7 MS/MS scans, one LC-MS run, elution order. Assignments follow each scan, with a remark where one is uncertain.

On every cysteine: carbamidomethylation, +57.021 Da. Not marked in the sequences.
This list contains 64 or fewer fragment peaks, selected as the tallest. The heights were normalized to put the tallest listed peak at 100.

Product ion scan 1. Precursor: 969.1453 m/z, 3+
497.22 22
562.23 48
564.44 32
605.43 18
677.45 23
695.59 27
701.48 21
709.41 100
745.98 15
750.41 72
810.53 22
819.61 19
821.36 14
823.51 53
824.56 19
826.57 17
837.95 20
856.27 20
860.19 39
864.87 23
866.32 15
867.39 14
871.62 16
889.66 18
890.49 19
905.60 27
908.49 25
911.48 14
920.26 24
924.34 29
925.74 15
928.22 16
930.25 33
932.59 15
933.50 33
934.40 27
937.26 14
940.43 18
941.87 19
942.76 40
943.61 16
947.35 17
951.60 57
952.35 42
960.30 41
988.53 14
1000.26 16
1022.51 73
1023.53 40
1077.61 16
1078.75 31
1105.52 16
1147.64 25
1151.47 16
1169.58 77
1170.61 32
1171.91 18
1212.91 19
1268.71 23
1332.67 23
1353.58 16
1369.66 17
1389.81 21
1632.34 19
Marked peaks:
  564.44 y5
  695.59 b14²⁺
  750.41 y7
  810.53 b16-H2O²⁺
  819.61 b16²⁺
  821.36 y8
  860.19 b17-H2O²⁺
  871.62 y17-H2O²⁺ or b9-H2O
  889.66 b9
  890.49 y9-H2O
  908.49 y9
  924.34 y18²⁺
  933.50 b18-H2O²⁺
  942.76 b18²⁺
  988.53 b10
  1022.51 y11
  1023.53 y11 iso1
  1077.61 y21²⁺
  1078.75 b22²⁺
  1169.58 y12
  1170.61 y12 iso1
  1171.91 b24²⁺
  1268.71 y13
  1369.66 y14
  1389.81 b14
Best match: ATIGGRPVHVASQDFTVM(+15.99)GGSAGETQSTK
P(correct): 90%
Elemental formula: C121H197N37O44S
Precursor mass error: +3.6 ppm
Cleavages seen: 13 of 28
Protein's organism: Cutibacterium granulosum

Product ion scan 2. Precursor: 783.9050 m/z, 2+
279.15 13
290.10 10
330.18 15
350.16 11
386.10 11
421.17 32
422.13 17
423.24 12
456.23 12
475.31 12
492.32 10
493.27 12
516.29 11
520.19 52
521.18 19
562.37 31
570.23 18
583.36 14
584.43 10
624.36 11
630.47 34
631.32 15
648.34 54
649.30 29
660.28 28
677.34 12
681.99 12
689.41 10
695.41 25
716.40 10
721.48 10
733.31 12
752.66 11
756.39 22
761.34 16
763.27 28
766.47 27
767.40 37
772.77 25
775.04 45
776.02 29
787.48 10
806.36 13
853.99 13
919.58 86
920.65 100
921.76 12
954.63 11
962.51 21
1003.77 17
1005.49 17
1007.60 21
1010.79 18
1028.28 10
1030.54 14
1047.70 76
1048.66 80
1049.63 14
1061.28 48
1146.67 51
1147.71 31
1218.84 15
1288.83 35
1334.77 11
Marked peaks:
  279.15 b2
  350.16 b3
  421.17 b4
  475.31 y5
  492.32 a5
  520.19 b5
  521.18 b5 iso1
  562.37 y6
  648.34 b6
  649.30 b6 iso1
  775.04 precursor-H2O²⁺
  919.58 y9
  1005.49 b9
  1047.70 y10
  1146.67 y11
  1147.71 y11 iso1
  1288.83 y13
Best match: MM(+15.99)AAVQPFLSGAISK
P(correct): 50%
Other candidates: M(+15.99)MAAVQPFLSGAISK (prob. 45%)
Protein's organism: Cutibacterium granulosum

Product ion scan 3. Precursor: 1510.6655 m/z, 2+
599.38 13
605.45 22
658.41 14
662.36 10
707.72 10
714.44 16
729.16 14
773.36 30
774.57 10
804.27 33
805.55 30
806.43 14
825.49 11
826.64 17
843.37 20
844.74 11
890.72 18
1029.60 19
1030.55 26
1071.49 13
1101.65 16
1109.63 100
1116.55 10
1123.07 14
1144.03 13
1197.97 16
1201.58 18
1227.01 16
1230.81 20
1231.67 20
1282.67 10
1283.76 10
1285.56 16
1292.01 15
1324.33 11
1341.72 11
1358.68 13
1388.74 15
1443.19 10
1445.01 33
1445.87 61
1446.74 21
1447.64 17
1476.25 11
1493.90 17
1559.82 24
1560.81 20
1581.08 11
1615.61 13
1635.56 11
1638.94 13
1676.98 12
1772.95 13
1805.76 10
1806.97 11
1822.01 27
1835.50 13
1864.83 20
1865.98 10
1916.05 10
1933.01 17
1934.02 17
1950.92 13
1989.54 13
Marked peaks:
  605.45 y6
  804.27 b7
  825.49 y8-H2O
  843.37 y8
  1029.60 y9
  1071.49 b10
  1116.55 y10
  1230.81 y11
  1231.67 y11 iso1
  1445.01 y13
  1559.82 y14
  1560.81 y14 iso1
  1772.95 b16-H2O
  1822.01 y16
  1933.01 y17-NH3
  1934.02 y17-NH3 iso1
Best match: AAWECADPGIQFDDTINSWHTSANTGR
P(correct): 90%
Elemental formula: C129H186N38O45S
Precursor mass error: +0.3 ppm
Cleavages seen: 10 of 26
Protein's organism: Cutibacterium granulosum

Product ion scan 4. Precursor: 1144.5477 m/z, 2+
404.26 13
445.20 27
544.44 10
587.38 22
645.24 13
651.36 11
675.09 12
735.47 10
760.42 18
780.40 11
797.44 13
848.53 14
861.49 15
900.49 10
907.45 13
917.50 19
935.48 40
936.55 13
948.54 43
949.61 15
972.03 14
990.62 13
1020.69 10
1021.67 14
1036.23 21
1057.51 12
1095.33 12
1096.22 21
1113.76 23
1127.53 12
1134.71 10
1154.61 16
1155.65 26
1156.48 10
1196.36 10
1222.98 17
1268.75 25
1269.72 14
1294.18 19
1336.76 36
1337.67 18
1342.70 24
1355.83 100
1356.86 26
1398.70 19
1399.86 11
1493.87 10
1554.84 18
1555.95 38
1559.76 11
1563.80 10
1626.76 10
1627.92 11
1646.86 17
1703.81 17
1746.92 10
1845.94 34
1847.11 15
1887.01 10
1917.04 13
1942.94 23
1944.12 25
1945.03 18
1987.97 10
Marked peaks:
  404.26 y3
  735.47 b7
  780.40 y6-NH3
  797.44 y6
  1057.51 y8
  1134.71 b11
  1154.61 y9
  1268.75 y10
  1269.72 y10 iso1
Best match: SMKPGYAGVENPLFFMDQTR
P(correct): 90%
Elemental formula: C102H154N26O30S2
Precursor mass error: +1.9 ppm
Cleavages seen: 6 of 19
Protein's organism: Cutibacterium granulosum

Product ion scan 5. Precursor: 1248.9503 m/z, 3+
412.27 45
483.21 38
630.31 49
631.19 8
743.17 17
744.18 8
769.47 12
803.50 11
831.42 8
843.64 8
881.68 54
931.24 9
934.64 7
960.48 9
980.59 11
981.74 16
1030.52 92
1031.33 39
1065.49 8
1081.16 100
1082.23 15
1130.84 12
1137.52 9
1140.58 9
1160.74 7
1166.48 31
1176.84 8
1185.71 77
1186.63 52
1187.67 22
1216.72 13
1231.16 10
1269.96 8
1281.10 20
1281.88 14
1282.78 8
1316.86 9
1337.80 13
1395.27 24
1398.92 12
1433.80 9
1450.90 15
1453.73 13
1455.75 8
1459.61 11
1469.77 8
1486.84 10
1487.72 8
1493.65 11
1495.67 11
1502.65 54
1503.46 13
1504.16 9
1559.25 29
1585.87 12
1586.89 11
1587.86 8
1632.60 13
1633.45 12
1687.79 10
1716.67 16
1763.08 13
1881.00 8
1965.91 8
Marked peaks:
  412.27 b4
  483.21 b5
  630.31 b6
  631.19 b6 iso1
  881.68 y14²⁺
  931.24 y15²⁺
  980.59 y7
  981.74 y16²⁺
  1065.49 b29³⁺
  1185.71 b11
  1186.63 b11 iso1
  1216.72 y9
  1281.10 y22²⁺
  1455.75 b27-H2O²⁺
  1469.77 b14-NH3
  1486.84 b14
  1487.72 b14 iso1
  1585.87 b15
  1586.89 b15 iso1
Best match: (-17.03)-QDNAAFLSQNITEAVTPTVPEGYVHVYHQYTIR
P(correct): 90%
Elemental formula: C169H250N44O53
Precursor mass error: +1.9 ppm
Cleavages seen: 12 of 32

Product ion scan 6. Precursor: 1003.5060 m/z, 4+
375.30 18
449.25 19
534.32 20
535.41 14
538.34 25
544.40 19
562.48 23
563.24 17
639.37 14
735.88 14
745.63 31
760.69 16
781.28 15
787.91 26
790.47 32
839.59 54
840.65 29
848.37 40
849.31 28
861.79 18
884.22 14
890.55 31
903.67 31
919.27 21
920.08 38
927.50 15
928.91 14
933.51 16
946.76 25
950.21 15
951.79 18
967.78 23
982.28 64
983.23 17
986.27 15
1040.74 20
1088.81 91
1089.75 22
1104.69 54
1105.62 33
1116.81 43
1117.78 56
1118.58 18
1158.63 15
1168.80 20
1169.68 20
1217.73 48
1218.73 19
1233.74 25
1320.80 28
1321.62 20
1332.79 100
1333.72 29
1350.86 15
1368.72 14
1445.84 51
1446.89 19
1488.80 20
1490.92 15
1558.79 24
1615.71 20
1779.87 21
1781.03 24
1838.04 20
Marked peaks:
  534.32 a5
  544.40 b5-H2O
  562.48 b5
  839.59 y7
  840.65 y7 iso1
  884.22 y16²⁺
  890.55 b16²⁺
  919.27 b17²⁺
  967.78 b18²⁺
  982.28 y18²⁺
  1116.81 y21²⁺
  1158.63 b22²⁺
  1233.74 b11
  1320.80 b12
  1321.62 b12 iso1
  1488.80 b14
  1779.87 b16
  1781.03 b16 iso1
Best match: ITEFATAIRDDSPAYQGPDPVAPPTFAMVIAAHAWQR
P(correct): 90%
Elemental formula: C182H272N48O53S
Precursor mass error: +4.1 ppm
Cleavages seen: 11 of 36
Protein's organism: Cutibacterium granulosum

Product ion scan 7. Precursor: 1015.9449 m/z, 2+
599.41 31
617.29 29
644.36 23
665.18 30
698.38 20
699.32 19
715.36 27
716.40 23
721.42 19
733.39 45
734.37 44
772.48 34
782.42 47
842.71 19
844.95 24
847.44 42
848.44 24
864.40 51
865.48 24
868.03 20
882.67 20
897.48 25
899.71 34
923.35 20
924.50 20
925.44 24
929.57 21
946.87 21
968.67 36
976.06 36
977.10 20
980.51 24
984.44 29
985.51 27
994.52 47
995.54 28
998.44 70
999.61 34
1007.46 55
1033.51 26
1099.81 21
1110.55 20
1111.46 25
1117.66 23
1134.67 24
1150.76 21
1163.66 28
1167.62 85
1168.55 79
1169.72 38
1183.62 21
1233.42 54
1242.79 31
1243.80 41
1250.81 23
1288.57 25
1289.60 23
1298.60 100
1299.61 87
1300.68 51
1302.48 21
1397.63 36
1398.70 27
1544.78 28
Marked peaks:
  617.29 b6-NH3
  715.36 b7-H2O
  733.39 b7
  782.42 y7
  847.44 b8-NH3
  848.44 b8-NH3 iso1
  864.40 b8
  865.48 b8 iso1
  897.48 y8
  1110.55 y10
  1134.67 b11
  1167.62 y11
  1168.55 y11 iso1
  1288.57 b13-H2O
  1298.60 y12
  1299.61 y12 iso1
  1397.63 y13
  1398.70 y13 iso1
  1544.78 y14
Best match: NVDGTFVMGVNDGDYDNAK
P(correct): 90%
Elemental formula: C85H127N23O33S
Precursor mass error: +3.2 ppm
Cleavages seen: 7 of 18
Protein's organism: Cutibacterium granulosum

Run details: The sample material stems from Cutibacterium granulosum DSM 20700. The protease here was trypsin. Precursors were fragmented using CID; instrument: Orbitrap Fusion Lumos. Fragments were measured at unit resolution, so match them within 0.5 m/z.